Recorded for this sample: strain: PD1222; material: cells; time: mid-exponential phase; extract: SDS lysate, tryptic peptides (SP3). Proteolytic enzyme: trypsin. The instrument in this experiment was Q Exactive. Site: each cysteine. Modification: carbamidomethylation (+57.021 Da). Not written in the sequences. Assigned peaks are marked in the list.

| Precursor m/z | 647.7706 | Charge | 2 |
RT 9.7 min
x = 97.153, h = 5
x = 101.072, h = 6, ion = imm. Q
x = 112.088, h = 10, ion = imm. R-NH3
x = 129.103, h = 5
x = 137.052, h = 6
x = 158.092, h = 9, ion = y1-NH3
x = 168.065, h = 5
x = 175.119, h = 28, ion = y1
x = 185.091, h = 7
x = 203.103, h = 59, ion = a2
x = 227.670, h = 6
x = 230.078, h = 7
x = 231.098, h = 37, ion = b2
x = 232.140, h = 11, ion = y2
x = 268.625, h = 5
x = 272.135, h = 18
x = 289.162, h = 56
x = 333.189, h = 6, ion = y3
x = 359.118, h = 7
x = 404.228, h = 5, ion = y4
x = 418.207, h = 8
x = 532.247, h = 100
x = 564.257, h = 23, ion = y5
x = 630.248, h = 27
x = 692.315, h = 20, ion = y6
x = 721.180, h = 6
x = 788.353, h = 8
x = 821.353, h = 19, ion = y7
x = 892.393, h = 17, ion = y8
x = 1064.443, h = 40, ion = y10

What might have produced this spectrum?
1. TEGDAEQCATGR (prob. 0.99)

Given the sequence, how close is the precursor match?
Referenced to the computed m/z of 647.7700, the error is +0.9 ppm.

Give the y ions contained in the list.
y1, y2, y3, y4, y5, y6, y7, y8 and y10.